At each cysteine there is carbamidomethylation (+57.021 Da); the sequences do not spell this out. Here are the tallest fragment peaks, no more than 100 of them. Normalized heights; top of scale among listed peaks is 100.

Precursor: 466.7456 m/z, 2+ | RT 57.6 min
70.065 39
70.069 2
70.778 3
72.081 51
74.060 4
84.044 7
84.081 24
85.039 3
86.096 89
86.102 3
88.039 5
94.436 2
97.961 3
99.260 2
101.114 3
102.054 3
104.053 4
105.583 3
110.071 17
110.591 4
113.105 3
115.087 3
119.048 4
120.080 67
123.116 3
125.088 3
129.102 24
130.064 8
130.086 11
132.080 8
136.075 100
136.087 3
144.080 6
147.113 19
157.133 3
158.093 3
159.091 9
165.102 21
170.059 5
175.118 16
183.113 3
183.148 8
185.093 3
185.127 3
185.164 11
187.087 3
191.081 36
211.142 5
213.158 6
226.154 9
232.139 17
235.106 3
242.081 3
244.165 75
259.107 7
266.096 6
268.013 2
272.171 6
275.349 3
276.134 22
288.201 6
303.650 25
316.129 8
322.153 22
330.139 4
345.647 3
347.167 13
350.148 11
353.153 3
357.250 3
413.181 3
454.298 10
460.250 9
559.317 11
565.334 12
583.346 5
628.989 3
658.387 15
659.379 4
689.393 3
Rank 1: YWEPIPK
Match confidence: near certain
Alternatives: n/a
Modified residues: none; Backbone bonds with an ion: 5 of 6; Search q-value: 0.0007; Protein: Nurim (NRM, Q8IXM6); Location: 115-121; Residues whose order the peaks leave open: Y1-W2
Peak assignments: 70.065 Imm-P, 84.044 Imm-E-H2O, 84.081 Imm-K-NH3, 86.096 Imm-L/I, 102.054 Imm-E, 129.102 y1-H2O, 130.086 y1-NH3, 136.075 Imm-Y, 147.113 y1, 159.091 Imm-W, 183.148 int PI-CO, 211.142 int PI, 226.154 y2-H2O, 244.165 y2, 316.129 int WE, 322.153 a2, 350.148 b2, 357.250 y3, 413.181 int WEP, 454.298 y4, 565.334 y5-H2O, 583.346 y5

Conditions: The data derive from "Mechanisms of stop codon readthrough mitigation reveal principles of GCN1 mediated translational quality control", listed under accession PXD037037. Species listed for the study: Caenorhabditis elegans and Homo sapiens. The protease here was trypsin. How were the spectra acquired? On Q Exactive HF, using HCD.